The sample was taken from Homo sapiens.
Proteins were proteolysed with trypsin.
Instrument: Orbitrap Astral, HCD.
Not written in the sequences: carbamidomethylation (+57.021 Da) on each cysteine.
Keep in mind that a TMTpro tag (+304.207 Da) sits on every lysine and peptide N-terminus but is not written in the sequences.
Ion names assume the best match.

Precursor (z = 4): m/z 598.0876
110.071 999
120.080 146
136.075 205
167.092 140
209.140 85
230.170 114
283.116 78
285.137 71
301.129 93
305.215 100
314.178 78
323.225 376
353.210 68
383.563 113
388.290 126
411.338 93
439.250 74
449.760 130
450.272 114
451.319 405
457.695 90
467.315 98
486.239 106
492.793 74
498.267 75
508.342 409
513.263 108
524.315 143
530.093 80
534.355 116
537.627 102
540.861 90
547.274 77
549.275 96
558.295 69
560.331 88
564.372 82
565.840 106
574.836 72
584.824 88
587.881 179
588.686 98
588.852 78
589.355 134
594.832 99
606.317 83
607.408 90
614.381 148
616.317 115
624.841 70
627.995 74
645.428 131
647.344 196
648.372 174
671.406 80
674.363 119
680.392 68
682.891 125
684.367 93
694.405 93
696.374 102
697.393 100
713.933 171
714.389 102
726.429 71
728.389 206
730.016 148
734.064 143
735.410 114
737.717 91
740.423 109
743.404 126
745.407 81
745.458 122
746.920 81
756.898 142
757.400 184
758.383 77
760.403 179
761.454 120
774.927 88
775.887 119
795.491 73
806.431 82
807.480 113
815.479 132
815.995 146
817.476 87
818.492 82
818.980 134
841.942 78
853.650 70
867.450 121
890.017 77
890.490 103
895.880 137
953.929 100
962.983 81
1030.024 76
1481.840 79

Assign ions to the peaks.
y1 = 451.319, y2 = 508.342, y3 = 607.408, b6++ = 524.315, b7++ = 574.836, b8++ = 648.372, b9++ = 728.389, b10++ = 756.898, b11++ = 806.431, y5-NH3 = 761.454, b7-H2O++ = 565.840, imm F = 120.080, imm Y = 136.075, cleaved tag = 305.215, b10++ isotope = 757.400

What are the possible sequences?
#1 QRPYVVTFCGVNGVGK | 0.98

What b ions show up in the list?
b6, b7, b8, b9, b10 and b11.

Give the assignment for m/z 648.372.
What appears at m/z 648.372 is b8++, namely the first 8 residues (QRPYVVTF), charge 2+.

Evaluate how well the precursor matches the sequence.
theoretical_mz=598.0881; error=-0.8 ppm.